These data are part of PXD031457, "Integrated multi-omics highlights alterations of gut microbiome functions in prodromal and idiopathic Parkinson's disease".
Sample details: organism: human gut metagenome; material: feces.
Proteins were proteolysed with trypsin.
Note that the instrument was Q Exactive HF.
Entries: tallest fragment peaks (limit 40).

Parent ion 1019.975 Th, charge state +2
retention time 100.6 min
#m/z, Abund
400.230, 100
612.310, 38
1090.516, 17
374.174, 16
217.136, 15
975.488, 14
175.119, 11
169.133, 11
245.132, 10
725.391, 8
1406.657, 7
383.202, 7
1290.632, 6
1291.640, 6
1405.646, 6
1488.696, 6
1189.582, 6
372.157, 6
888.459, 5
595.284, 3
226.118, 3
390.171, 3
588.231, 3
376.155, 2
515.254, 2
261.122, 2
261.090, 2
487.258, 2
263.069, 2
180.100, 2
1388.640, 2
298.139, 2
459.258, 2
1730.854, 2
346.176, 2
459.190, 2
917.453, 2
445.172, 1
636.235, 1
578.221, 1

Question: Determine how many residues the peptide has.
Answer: Number of residues: 17.

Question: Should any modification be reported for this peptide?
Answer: Reportable modification: yes; oxidation on M5.

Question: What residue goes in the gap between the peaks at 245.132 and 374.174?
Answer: The residue mass of glutamate (E) is 129.043, which matches the gap of 129.042.

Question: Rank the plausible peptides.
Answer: IMELM[+15.9949]DTVDSYIPDPQR
Probability correct: 98%

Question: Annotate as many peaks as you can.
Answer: 175.119: y1 | 217.136: a2 | 226.118: int(PQ) | 245.132: b2 | 261.090: int(ME) | 261.122: int(LM[+15.9949]) | 263.069: int(M[+15.9949]D) | 346.176: a3 | 372.157: int(ELM[+15.9949]-H2O) | 374.174: b3 | 376.155: int(LM[+15.9949]D) | 383.202: y3-NH3 | 390.171: int(ELM[+15.9949]) | 400.230: y3 | 459.258: a4 | 487.258: b4 | 515.254: y4 | 612.310: y5 | 725.391: y6 | 888.459: y7 | 975.488: y8 | 1090.516: y9 | 1189.582: y10 | 1290.632: y11 | 1291.640: y11 isotope | 1388.640: y12-NH3 | 1405.646: y12 | 1406.657: y12 isotope | 1488.696: y13-CH4SO

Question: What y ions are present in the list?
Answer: y1, y3, y4, y5, y6, y7, y8, y9, y10, y11 and y12.

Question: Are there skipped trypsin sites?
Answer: Count: 0.

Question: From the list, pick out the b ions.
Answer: b2, b3 and b4.